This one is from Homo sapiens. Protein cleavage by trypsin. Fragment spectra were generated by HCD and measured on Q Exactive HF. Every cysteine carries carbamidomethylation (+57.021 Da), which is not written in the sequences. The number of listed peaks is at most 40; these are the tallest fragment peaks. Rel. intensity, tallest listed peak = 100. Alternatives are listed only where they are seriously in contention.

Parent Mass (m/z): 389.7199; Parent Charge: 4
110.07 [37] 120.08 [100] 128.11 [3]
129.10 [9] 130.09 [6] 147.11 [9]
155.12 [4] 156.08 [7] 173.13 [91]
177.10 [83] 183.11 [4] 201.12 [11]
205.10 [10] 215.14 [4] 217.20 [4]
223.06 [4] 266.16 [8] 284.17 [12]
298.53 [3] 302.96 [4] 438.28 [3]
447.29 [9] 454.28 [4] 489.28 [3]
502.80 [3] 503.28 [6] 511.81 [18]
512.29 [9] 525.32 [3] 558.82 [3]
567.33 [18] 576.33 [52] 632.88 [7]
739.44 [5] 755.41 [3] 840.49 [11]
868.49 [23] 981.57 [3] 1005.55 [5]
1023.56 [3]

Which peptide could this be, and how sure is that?
* GFSLEELRVAGIHK 99%

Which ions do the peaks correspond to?
y1 147.11; y2 284.17; y4 454.28; y5 525.32; y8²⁺ 447.29; y8³⁺ 298.53; y9²⁺ 511.81; y10²⁺ 576.33; y11²⁺ 632.88; b2 205.10; y1-H2O 129.10; y1-NH3 130.09; y2-H2O 266.16; y9-H2O²⁺ 502.80; y10-H2O²⁺ 567.33; a2 177.10; internal SL-CO 173.13; internal SL-H2O 183.11; internal SL 201.12; H immonium 110.07; F immonium 120.08

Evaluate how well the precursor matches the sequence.
m/z calculated: 389.7202. Resulting error: -0.9 ppm.